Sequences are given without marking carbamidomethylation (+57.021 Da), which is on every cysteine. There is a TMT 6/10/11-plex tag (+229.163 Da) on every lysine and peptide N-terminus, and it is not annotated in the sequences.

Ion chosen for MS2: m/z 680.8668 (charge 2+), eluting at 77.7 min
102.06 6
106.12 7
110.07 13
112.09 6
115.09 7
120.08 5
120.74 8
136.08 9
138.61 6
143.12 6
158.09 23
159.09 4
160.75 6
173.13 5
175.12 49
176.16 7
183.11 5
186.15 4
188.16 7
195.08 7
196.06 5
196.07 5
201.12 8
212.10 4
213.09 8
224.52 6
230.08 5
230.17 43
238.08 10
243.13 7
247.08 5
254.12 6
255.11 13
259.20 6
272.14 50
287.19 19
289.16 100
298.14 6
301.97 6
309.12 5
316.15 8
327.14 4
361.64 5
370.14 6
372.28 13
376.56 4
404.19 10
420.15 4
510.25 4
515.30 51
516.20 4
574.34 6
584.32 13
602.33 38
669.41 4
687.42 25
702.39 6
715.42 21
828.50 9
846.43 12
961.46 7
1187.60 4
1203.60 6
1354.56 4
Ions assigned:
ion	m/z
y1	175.12
y2	289.16
y3	404.19
y7	846.43
y8	961.46
b1	287.19
b3	515.30
b4	602.33
b5	715.42
b6	828.50
y1-17	158.09
y2-17	272.14
y4-17	516.20
b4-18	584.32
a1	259.20
a2	372.28
a4	574.34
a5	687.42
internal SL-28	173.13
internal SL-18	183.11
internal SL	201.12
internal DN	230.08
internal LE	243.13
internal LDS-18	298.14
internal LDS	316.15
imm E	102.06
imm R-17	112.09
intact tag	230.17
Top candidate: GLDSLLEDNR
P(correct): 0.99
PTMs: only the fixed ones | Elemental formula: C54[13C]4H98N15[15N]O21 | Source protein: Cullin-4A (Cul4, Q5BI50) | Measured neutral mass: 1359.719 Da | Order not fixed by the main ion series: none

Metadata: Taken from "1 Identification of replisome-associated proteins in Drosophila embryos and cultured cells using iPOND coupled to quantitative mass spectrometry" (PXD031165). Species of origin: Drosophila melanogaster. Experimental condition: material: whole embryos; time: 3-5 h after egg laying (post-MZT); extract: iPOND streptavidin pull-down of EdU-labelled nascent chromatin; multiplexed conditions: EdU pulse and thymidine chase replicates. Enzyme: trypsin. The data were collected using HCD fragmentation.